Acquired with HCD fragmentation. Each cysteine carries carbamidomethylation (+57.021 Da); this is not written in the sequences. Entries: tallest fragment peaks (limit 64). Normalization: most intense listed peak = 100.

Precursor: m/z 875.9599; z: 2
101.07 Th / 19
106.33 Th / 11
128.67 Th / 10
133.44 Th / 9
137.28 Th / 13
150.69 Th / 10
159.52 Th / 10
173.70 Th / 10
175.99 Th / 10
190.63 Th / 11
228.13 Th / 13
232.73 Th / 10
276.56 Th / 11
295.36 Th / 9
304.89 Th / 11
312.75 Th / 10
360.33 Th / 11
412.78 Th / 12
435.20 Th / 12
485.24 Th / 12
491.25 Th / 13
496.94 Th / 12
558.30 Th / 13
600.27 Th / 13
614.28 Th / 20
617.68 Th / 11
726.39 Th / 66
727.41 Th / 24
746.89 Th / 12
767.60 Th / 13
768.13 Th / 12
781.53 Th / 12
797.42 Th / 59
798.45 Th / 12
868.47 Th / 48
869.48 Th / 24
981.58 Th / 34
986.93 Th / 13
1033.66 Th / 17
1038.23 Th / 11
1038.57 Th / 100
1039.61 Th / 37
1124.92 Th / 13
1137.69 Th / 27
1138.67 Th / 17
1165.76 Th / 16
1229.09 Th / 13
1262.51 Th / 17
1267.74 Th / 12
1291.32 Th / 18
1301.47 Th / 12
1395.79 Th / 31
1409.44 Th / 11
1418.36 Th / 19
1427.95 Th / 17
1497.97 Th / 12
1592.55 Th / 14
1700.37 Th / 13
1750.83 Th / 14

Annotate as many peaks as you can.
558.30 y5, 726.39 y7, 797.42 y8, 868.47 y9, 1038.57 y11, 228.13 b2, 485.24 b4, 614.28 b5, 101.07 immonium Q

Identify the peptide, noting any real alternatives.
INQEEVGLAAPAPTARN [very strong]

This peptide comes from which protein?
Myeloid cell nuclear differentiation antigen (MNDA, P41218), residues 104 to 120.